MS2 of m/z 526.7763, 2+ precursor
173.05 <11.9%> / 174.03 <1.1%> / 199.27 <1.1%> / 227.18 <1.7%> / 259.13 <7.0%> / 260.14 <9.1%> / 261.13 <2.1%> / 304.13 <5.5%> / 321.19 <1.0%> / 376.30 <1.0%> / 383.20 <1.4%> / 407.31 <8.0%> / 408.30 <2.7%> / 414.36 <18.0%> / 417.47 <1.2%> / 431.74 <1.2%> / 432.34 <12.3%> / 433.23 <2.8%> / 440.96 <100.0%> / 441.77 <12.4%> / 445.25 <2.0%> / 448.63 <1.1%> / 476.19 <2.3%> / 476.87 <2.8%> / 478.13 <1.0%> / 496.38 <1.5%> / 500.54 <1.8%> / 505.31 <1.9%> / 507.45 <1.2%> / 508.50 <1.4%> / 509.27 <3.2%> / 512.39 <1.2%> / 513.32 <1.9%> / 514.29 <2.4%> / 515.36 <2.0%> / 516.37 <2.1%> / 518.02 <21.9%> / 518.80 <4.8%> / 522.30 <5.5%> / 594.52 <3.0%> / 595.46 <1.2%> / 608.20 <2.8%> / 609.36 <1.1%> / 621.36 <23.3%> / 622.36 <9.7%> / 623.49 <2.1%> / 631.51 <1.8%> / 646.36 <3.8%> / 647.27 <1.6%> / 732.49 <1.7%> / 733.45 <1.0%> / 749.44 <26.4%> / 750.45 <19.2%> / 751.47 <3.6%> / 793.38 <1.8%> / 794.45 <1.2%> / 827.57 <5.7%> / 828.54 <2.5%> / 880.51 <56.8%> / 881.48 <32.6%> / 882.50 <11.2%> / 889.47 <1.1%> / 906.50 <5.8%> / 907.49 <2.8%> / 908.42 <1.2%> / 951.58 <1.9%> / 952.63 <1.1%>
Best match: TAMQVDFLK, probability 99%
Modified residues: none | Molecular formula: C47H77N11O14S | Calculated mass: 1051.5372 Da | Intensity explained: 68% | Backbone bonds with an ion: 8 of 8 | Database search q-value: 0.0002 | From protein: adenylate kinase (CHLRE_07g325723v5, A8JH21) | Protein's organism: Chlamydomonas reinhardtii | Measured neutral mass: 1051.538 Da
What each peak is: y2 at 260.14 | y3 at 407.31 | y4 at 522.30 | y5 at 621.36 | y6 at 749.44 | y7 at 880.51 | y7^2+ at 440.96 | y8^2+ at 476.19 | b2 at 173.05 | b3 at 304.13 | b6 at 646.36 | b8 at 906.50 | b5-NH3 at 514.29 | prec-H2O^2+ at 518.02 | y3 13C at 408.30 | y5 13C at 622.36 | b6 13C at 647.27 | y7 13C at 881.48 | b8 13C at 907.49

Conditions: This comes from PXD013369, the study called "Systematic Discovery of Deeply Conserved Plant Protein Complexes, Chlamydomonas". The specimen is from Chlamydomonas reinhardtii. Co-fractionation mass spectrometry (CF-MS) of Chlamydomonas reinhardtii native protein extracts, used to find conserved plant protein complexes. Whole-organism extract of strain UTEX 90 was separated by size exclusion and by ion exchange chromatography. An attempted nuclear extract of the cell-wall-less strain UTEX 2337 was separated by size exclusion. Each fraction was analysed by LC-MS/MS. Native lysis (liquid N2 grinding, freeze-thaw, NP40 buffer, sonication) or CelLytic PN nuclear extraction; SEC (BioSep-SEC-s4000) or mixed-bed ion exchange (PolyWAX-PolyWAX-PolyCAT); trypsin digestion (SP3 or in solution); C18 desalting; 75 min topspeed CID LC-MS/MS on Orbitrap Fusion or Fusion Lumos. Conditions of this sample: run type: fraction series; strain: UTEX 2337 (cell wall-less); material: whole cells; extract: nuclear extract (CelLytic PN kit); method: size exclusion fractionation (BioSep-SEC-s4000), Orbitrap Fusion; fraction: 27. Digestion enzyme: trypsin. Fragment masses are of low resolution, good to about 0.5 m/z.